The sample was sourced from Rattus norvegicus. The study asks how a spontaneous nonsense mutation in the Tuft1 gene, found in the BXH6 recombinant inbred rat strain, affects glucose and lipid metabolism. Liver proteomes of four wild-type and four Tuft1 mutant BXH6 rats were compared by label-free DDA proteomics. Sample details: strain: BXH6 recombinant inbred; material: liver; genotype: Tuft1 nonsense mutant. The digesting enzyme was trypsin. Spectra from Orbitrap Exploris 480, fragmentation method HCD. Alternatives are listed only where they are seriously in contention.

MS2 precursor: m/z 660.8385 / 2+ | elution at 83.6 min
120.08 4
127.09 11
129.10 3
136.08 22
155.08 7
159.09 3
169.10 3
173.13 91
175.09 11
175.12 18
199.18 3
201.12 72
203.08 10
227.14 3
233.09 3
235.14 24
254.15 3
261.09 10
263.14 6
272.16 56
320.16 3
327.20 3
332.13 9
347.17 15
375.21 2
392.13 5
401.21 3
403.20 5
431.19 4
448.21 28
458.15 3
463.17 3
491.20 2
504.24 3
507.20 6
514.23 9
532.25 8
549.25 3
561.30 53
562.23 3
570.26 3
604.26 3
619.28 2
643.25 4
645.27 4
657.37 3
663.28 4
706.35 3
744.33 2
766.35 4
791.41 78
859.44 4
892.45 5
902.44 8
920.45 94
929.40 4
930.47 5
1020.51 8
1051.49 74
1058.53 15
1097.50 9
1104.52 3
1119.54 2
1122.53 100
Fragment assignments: 657.37 -> y5, 859.44 -> y7 +AM, 930.47 -> y8 +A, 1058.53 -> y10 +GA, 263.14 -> b2 +YV, 320.16 -> b3 +G, 129.10 -> y1-H2O, 235.14 -> a2, 120.08 -> F immonium, 136.08 -> Y immonium
Candidate: YVGAAAMYFISK
Reliability: high
Mods: none; Chemical formula: C63H93N13O16S; Calculated monoisotopic mass: 1319.6584 Da; Precursor mass error: +3.1 ppm; Cleavages seen: 5 of 11; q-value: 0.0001; Stretches of unproven order: Y1-V2, A6-M7, Y8-K12